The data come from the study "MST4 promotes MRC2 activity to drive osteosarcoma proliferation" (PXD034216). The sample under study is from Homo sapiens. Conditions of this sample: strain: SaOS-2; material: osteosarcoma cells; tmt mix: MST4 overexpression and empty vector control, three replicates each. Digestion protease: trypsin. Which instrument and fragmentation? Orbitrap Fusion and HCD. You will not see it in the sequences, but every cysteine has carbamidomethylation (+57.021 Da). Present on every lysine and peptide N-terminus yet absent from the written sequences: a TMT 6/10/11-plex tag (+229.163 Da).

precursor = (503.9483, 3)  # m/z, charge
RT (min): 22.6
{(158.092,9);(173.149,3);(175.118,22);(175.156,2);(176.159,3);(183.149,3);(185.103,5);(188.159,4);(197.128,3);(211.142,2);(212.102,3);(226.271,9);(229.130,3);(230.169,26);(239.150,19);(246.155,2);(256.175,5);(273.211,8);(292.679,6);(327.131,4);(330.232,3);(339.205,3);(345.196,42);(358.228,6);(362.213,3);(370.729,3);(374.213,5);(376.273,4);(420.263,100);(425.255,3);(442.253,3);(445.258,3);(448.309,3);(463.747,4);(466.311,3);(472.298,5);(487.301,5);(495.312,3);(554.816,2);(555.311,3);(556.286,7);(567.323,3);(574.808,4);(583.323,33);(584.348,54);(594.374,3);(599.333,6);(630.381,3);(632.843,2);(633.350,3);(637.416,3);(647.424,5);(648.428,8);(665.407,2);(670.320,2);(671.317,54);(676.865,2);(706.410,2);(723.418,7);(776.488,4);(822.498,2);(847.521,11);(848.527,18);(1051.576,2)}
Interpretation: DPNDVRPIQAR [confident]
Formula: C61[13C]4H109N20[15N]O20
Explained intensity: 72%
Cleavages seen: 10 of 10
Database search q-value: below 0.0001
Taxon: Homo sapiens
Peak labels:
- y1-NH3, 158.09
- y1, 175.12
- int PI-CO, 183.15
- int PI, 211.14
- int PN, 212.10
- y2-NH3, 229.13
- cleaved tag, 230.17
- y2, 246.16
- int VR, 256.18
- y5++, 292.68
- int PND, 327.13
- b1, 345.20
- y6-NH3++, 362.21
- y6++, 370.73
- y3, 374.21
- y7++, 420.26
- b2, 442.25
- b6++, 463.75
- int VRPI, 466.31
- y4, 487.30
- b3, 556.29
- y5-NH3, 567.32
- y10-NH3++, 574.81
- y10++, 583.32
- y5, 584.35
- b9++, 632.84
- b9++ isotope, 633.35
- b4, 671.32
- y6-NH3, 723.42
- y7-NH3, 822.50